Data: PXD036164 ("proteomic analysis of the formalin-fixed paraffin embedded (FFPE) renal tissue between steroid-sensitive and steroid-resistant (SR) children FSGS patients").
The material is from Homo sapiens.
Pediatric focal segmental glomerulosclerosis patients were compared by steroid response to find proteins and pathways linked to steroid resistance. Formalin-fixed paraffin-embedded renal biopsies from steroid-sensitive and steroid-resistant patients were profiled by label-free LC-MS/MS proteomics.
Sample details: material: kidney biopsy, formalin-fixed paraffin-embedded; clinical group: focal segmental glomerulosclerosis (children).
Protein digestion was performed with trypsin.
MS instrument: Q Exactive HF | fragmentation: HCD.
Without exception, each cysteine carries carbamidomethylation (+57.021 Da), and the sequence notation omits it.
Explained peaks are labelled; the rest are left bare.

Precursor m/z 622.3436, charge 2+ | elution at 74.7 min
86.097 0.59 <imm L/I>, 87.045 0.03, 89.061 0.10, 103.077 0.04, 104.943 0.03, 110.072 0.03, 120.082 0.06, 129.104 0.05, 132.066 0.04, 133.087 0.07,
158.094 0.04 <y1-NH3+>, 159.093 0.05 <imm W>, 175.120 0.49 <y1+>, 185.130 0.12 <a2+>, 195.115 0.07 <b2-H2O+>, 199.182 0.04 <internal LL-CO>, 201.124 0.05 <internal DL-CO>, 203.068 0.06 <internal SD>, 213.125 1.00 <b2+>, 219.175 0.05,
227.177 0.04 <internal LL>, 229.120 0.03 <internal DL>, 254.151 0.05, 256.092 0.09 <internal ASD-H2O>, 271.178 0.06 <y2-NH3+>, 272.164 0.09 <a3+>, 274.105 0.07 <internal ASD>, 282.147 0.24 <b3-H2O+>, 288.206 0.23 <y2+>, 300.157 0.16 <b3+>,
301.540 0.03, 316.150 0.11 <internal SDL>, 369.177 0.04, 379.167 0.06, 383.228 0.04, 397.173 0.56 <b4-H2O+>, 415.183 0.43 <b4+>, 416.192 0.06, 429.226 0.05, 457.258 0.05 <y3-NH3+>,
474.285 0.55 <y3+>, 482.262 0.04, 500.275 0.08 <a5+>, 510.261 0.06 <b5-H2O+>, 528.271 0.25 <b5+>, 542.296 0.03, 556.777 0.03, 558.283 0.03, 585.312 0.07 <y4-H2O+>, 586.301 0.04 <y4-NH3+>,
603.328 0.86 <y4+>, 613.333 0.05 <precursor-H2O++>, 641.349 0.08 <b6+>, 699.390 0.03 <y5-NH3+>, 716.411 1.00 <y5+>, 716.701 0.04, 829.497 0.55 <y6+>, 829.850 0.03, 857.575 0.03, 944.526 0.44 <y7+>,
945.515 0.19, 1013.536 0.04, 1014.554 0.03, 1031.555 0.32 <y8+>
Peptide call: (fo)-LASDLLEWIR (confidence 90%)
Chemical formula: C57H90N14O17
Precursor error: +9.5 ppm
Residues whose order the peaks leave open: L1-A2